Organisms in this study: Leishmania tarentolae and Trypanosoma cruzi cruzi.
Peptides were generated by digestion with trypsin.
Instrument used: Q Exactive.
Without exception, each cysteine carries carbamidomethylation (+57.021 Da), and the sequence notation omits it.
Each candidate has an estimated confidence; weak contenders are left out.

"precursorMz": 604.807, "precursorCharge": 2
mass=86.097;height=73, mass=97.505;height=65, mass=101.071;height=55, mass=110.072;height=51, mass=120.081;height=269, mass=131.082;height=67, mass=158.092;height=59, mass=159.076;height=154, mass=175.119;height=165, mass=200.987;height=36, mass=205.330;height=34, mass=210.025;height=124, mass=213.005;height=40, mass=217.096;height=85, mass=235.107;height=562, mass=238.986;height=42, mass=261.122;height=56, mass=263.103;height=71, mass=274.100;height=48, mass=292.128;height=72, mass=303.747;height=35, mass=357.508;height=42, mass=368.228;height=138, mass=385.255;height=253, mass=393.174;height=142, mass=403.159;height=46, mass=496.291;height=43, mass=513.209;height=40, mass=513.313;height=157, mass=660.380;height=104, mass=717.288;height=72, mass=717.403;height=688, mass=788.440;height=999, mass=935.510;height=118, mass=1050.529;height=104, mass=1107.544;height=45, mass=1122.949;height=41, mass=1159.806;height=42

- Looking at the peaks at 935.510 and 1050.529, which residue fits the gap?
  Delta = 115.019; match: asparagine (N) with deamidation (residue mass 115.027).

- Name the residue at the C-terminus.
  Arginine (R)

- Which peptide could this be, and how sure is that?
  TGN[Deamidated]FAGFQPLR
Probability correct: 99%

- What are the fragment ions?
  788.440: y7
717.403: y6
235.107: internal N[Deamidated]F-CO
120.081: imm F
385.255: y3
175.119: y1
513.313: y4
159.076: b2
368.228: y3-NH3
935.510: y8
660.380: y5
1050.529: y9
86.097: imm L/I
263.103: internal N[Deamidated]F
131.082: a2
158.092: y1-NH3
101.071: imm Q
274.100: b3
403.159: b4-H2O
1107.544: y10
496.291: y4-NH3

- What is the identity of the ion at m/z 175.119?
  The ion y1 accounts for m/z 175.119: the last residue (R), charge 1+.

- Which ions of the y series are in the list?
  y1, y3, y4, y5, y6, y7, y8, y9 and y10.

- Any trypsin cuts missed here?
  No missed cleavages.

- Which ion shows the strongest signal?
  The peak at m/z 788.440 comes from y7, that is, the last 7 residues (AGFQPLR), charge 1+.